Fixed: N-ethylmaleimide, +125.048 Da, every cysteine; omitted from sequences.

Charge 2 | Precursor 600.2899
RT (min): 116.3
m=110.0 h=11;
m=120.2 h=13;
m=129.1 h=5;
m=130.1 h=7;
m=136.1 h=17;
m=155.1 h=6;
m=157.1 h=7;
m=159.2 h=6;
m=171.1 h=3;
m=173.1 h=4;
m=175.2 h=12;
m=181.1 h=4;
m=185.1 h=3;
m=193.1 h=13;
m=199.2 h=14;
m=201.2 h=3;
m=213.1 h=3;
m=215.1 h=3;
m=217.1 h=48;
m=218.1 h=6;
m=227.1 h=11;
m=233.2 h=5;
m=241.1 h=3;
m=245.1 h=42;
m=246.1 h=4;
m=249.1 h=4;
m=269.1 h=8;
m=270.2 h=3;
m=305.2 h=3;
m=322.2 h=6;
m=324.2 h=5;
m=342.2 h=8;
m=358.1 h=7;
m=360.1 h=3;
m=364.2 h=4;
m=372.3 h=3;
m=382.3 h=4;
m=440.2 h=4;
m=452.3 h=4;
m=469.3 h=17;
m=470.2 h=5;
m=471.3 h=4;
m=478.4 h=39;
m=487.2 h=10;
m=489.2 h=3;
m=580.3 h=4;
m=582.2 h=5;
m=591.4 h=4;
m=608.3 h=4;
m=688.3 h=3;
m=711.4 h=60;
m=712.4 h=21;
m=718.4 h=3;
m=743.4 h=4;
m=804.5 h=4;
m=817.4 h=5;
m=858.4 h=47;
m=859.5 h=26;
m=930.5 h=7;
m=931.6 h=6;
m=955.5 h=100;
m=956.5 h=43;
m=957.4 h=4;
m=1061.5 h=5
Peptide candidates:
- (+42.01)-SDPFLEFFR	moderate, 80%
- other	very weak, 20%
Ions assigned:
immonium F 120.2
b1 130.1
y1-18 157.1
y1 175.2
a2 217.1
b2-18 227.1
b2 245.1
y2-17 305.2
y2 322.2
b3-18 324.2
b3 342.2
y3-17 452.3
y3 469.3
y3+i 470.2
y7(2+) 478.4
b4 489.2
y4-18 580.3
prec-18(2+) 591.4
y5 711.4
y5+i 712.4
y6 858.4
y6+i 859.5
y7 955.5
y7+i 956.5

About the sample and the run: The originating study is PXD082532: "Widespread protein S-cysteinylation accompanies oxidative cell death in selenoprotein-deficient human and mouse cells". Organisms in this study: Homo sapiens and Mus musculus. Conditions of this sample: extract: in-gel tryptic digest. Digested with trypsin. Fragmentation by HCD; spectra measured on Orbitrap Fusion Lumos. Fragments were measured at unit resolution, so match them within 0.5 m/z.